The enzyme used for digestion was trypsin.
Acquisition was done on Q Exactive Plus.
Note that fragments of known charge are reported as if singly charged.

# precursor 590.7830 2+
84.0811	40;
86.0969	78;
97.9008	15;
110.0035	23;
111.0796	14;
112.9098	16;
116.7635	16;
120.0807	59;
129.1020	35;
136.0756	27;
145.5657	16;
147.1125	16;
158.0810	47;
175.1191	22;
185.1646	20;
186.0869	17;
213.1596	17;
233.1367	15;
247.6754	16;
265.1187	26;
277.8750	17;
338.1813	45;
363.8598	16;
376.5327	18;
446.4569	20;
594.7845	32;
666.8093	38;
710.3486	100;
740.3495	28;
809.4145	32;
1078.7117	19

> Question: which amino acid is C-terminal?
That is arginine (R).

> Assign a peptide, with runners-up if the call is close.
- ANGEVGSLDYR, probability 99%

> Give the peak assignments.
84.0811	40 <?>;
86.0969	78 <Imm-L/I>;
97.9008	15 <?>;
110.0035	23 <?>;
111.0796	14 <?>;
112.9098	16 <?>;
116.7635	16 <?>;
120.0807	59 <?>;
129.1020	35 <?>;
136.0756	27 <Imm-Y>;
145.5657	16 <?>;
147.1125	16 <?>;
158.0810	47 <?>;
175.1191	22 <y1>;
185.1646	20 <?>;
186.0869	17 <b2>;
213.1596	17 <?>;
233.1367	15 <?>;
247.6754	16 <?>;
265.1187	26 <?>;
277.8750	17 <?>;
338.1813	45 <y2>;
363.8598	16 <?>;
376.5327	18 <?>;
446.4569	20 <?>;
594.7845	32 <?>;
666.8093	38 <?>;
710.3486	100 <y6>;
740.3495	28 <?>;
809.4145	32 <y7>;
1078.7117	19 <?>

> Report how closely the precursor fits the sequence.
The error is -0.5 ppm relative to the theoretical m/z of 590.7833.